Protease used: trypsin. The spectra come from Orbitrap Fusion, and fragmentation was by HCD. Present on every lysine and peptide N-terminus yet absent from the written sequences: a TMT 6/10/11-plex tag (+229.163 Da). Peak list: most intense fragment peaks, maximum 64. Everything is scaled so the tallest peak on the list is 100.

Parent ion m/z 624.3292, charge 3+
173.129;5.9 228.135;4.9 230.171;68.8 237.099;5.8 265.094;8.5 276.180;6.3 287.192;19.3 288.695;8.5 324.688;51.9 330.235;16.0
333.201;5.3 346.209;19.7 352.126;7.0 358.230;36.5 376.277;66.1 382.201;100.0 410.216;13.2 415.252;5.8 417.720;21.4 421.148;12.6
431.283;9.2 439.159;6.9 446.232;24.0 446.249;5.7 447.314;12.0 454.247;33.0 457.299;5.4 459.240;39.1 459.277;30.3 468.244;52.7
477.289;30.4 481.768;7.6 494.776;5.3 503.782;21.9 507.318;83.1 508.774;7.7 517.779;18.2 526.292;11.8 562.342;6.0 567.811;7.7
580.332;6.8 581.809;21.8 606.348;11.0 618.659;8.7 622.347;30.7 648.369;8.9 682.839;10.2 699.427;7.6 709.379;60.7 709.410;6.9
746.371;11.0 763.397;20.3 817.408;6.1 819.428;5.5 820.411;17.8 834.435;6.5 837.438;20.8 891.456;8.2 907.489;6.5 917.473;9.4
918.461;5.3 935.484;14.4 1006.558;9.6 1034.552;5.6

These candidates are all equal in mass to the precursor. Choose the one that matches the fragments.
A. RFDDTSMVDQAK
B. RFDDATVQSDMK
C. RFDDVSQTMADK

B. Matching b and y ions: 6 for A, 17 for B and 6 for C.

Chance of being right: 99%
Identified fragments: 228.135 -> int. VQ, 230.171 -> intact tag, 324.688 -> b3^2+, 376.277 -> y1, 382.201 -> b4^2+, 410.216 -> y5-H2O^2+, 417.720 -> b5^2+, 459.240 -> b6-H2O^2+, 468.244 -> b6^2+, 507.318 -> y2, 508.774 -> b7-H2O^2+, 517.779 -> b7^2+, 581.809 -> b8^2+, 618.659 -> p-NH3^3+, 622.347 -> y3, 648.369 -> b3, 682.839 -> b10^2+, 709.379 -> y4, 746.371 -> b4-NH3, 763.397 -> b4, 817.408 -> b5-NH3, 819.428 -> y5-H2O, 820.411 -> y5-NH3, 834.435 -> b5, 837.438 -> y5, 907.489 -> a6, 917.473 -> b6-H2O, 918.461 -> b6-NH3, 935.484 -> b6, 1006.558 -> a7, 1034.552 -> b7